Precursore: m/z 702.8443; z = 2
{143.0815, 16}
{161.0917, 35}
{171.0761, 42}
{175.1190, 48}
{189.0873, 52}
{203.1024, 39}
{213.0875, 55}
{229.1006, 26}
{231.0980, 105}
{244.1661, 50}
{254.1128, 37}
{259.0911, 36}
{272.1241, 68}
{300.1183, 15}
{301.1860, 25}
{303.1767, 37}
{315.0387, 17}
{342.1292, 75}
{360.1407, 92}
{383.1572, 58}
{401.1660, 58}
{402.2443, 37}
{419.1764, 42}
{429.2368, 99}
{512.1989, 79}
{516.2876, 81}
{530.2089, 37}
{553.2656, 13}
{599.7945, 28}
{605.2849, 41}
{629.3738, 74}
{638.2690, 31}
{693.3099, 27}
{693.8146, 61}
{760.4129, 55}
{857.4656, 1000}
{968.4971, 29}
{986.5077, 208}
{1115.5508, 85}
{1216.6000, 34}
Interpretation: TSTEEPMLNVQR (0.99)
Modifications: none
Elemental formula: C57H97N17O22S
Precursor mass error: +1.8 ppm
Species: Homo sapiens
Measured neutral mass: 1403.674 Da
Order not shown by the fragments: T1-S2
Fragment annotation: 161.0917 a2 | 171.0761 b2-H2O | 175.1190 y1 | 189.0873 b2 | 203.1024 internal TE-CO | 213.0875 internal TE-H2O | 229.1006 internal PM | 231.0980 internal TE | 259.0911 internal EE | 272.1241 b3-H2O | 303.1767 y2 | 342.1292 internal TEE-H2O | 360.1407 internal TEE | 401.1660 b4-H2O | 402.2443 y3 | 419.1764 b4 | 429.2368 y7++ | 516.2876 y4 | 530.2089 b5-H2O | 599.7945 y10-H2O++ | 629.3738 y5 | 760.4129 y6 | 857.4656 y7 | 968.4971 y8-H2O | 986.5077 y8 | 1115.5508 y9 | 1216.6000 y10

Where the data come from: The sample derives from Homo sapiens. Fragment ions were generated by HCD.